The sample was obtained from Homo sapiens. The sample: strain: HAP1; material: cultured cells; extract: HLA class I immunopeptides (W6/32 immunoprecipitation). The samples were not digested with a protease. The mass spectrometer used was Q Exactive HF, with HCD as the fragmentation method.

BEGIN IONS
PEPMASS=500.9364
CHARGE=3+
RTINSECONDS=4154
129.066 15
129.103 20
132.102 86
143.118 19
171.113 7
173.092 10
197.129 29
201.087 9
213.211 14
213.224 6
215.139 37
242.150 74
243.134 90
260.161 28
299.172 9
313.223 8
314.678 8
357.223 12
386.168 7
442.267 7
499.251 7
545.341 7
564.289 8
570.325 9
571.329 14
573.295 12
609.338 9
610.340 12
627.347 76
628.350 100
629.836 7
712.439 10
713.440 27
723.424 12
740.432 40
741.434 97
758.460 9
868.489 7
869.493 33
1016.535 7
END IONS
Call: LEIENEDLKERL 90%
Mods: none | Backbone bonds with an ion: 5 of 11 | Taxon: Homo sapiens | Order taken from the database: L1-E2, N5-L8, K9-R11
Assignments: [(132.102, "y(1)"), (215.139, "a(2)"), (243.134, "b(2)"), (545.341, "y(4)"), (564.289, "y(9)-18(2+)"), (573.295, "y(9)(2+)"), (629.836, "y(10)(2+)"), (1016.535, "y(8)")]